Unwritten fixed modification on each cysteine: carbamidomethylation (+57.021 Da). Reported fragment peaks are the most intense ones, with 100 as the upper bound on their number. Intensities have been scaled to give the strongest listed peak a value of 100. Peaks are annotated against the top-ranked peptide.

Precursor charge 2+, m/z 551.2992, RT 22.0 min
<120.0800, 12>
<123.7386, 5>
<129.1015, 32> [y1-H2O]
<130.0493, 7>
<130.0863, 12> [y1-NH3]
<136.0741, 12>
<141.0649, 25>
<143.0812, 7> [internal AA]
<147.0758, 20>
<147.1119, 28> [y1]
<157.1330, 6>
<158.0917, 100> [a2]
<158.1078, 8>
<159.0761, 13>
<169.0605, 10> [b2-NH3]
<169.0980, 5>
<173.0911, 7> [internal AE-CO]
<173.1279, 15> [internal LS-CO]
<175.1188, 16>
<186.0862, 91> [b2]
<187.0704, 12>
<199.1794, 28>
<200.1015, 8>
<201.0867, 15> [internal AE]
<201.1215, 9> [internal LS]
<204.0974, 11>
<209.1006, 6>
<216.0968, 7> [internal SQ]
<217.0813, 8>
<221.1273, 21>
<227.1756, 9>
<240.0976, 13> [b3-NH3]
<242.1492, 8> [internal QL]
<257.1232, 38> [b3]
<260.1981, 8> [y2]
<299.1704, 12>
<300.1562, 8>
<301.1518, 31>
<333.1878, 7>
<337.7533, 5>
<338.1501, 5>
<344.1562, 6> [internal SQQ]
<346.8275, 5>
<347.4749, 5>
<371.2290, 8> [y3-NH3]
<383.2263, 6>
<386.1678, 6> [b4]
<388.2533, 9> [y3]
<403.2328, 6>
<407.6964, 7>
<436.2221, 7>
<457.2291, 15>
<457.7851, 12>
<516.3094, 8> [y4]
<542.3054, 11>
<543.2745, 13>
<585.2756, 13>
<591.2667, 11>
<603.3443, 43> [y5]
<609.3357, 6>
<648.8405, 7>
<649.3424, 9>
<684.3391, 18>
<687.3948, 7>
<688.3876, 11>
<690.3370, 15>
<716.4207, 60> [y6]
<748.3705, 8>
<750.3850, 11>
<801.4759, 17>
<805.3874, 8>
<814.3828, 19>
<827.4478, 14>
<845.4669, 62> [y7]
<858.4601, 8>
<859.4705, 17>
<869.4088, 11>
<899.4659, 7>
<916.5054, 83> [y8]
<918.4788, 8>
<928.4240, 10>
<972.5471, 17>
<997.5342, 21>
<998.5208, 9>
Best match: NAAELSQQLK (99%)
Elemental formula: C46H80N14O17
Calculated mass: 1100.5826 Da
Error: +1.1 ppm
Explained intensity: 51%
Bonds covered: 8 of 9
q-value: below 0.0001
Taxon: Caenorhabditis elegans
Precursor neutral mass: 1100.584 Da
Order not fixed by the main ion series: N1-A2

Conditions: Source organism: Caenorhabditis elegans. Sample conditions: material: embryos; treatment: heat stress (26 °C); extract: GFP-Trap immunoprecipitation. Proteins were digested with trypsin. Fragment spectra were generated by HCD and measured on Orbitrap Exploris 480.